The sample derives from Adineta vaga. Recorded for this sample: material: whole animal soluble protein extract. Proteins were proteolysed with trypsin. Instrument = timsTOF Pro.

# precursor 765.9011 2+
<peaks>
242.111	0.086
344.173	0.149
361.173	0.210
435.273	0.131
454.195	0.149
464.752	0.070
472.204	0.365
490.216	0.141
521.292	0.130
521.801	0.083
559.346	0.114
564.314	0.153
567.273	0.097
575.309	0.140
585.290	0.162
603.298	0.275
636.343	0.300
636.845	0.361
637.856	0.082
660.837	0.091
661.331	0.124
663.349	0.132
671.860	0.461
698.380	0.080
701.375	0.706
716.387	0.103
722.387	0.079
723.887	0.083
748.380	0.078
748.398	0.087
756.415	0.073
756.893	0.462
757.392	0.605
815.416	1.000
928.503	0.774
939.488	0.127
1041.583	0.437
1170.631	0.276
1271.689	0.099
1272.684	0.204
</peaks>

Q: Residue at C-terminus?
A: R, that is, arginine.

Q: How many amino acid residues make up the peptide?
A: 13 residues.

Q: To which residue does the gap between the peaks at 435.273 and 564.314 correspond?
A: Difference 129.041, in line with glutamate (E) (residue mass 129.043).

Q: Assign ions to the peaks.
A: 435.27 -> y3 +FIR; 564.31 -> y4 +E; 701.38 -> y5 +H; 815.42 -> y6 +N; 928.50 -> y7 +L; 464.75 -> y7++; 1041.58 -> y8 +L; 521.29 -> y8++; 1170.63 -> y9 +E; 1271.69 -> y10 +T; 636.34 -> y10++; 671.86 -> y11++ +A; 722.39 -> y12++ +T; 361.17 -> b4; 490.22 -> b5 +E; 603.30 -> b6 +L; 716.39 -> b7 +L; 663.35 -> y11-NH3++; 242.11 -> b3-H2O; 472.20 -> b5-H2O; 585.29 -> b6-H2O; 698.38 -> b7-H2O; 575.31 -> a6; 756.89 -> precursor-H2O++; 757.39 -> precursor-NH3++; 636.85 -> y10++ isotope

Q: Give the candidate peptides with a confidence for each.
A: STATELLNHEFIR (secure, 99%)

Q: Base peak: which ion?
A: m/z 815.416 = y6; the last 6 residues (NHEFIR), charge 1+.